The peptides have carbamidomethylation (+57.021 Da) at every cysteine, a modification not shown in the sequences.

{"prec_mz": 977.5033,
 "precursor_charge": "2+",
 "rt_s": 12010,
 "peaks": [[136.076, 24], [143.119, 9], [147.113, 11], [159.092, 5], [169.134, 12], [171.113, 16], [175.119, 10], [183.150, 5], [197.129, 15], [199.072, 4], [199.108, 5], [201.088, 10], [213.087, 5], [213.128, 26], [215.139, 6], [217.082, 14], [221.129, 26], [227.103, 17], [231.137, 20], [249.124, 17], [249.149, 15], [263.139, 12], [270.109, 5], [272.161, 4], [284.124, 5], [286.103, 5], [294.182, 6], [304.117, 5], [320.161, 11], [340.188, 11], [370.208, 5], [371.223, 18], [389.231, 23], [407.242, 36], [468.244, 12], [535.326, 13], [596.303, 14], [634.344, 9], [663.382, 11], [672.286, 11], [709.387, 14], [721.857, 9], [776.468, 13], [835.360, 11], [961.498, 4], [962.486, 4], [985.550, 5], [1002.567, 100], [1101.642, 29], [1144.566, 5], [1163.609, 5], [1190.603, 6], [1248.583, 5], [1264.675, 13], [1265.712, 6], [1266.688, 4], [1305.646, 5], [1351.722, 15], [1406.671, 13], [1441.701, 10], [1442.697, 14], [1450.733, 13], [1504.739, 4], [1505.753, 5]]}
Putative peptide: VATDSESYVPELQQLFK
Confidence: 0.90
Modifications: none; Calculated mass: 1952.9731 Da; Error: +9.7 ppm; Cleavages seen: 10 of 16; Protein: GDP-fucose protein O-fucosyltransferase 1 (POFUT1, Q9H488); Neutral mass: 1952.992 Da; Stretches of unproven order: V1-A2, D4-E6, S7-Y8, P10-E11, Q14-L15
Interpreted peaks: imm Y at 136.076 | a2 at 143.119 | y1 at 147.113 | b2 at 171.113 | b3 at 272.161 | internal TDS-H2O at 286.103 | y2 at 294.182 | internal TDS at 304.117 | internal PEL at 340.188 | internal LQQ at 370.208 | internal PELQ at 468.244 | y4 at 535.326 | internal PELQQ at 596.303 | y5 at 663.382 | b7-H2O at 672.286 | internal PELQQL at 709.387 | y6 at 776.468 | y8 at 1002.567 | y9 at 1101.642 | y11 at 1351.722

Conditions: Sample: Homo sapiens. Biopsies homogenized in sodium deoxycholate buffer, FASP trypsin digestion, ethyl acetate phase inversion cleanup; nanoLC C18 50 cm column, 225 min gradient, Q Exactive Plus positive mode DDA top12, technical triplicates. Sample conditions: material: colon mucosa biopsy (sigmoid); clinical group: ulcerative colitis (non-inflamed tissue); method: nanoLC C18, Q Exactive Plus, positive DDA, label-free. The peptide ions were fragmented by HCD.